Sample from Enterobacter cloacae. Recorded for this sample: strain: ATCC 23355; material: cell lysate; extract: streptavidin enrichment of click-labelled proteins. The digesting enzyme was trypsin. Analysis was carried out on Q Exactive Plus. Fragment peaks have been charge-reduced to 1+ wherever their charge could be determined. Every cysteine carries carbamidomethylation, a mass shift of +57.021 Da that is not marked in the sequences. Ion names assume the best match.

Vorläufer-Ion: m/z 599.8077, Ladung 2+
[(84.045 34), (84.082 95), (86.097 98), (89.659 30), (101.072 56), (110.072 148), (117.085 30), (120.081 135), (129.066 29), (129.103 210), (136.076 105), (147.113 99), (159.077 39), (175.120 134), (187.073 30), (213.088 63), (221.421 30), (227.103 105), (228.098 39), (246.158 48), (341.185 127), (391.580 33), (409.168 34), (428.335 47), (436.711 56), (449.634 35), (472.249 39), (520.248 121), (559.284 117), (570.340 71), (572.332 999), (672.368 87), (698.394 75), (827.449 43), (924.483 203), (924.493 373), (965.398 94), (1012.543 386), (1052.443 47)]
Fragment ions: 1012.54 y9; 175.12 y1; 341.19 int PDK; 559.28 y5; 86.10 immonium L/I; 84.08 immonium K-NH3; 672.37 y6; 246.16 y2; 159.08 a2; 472.25 y4; 84.05 immonium E-H2O; 187.07 b2
Best hit: GEPDKLSPEAR
How sure: confident, 99%
Runners-up: none
Modified residues: none
Formula: C50H83N15O19
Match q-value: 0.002
Precursor neutral mass: 1197.601 Da
Order not fixed by the main ion series: G1-E2, P3-K5, P8-E9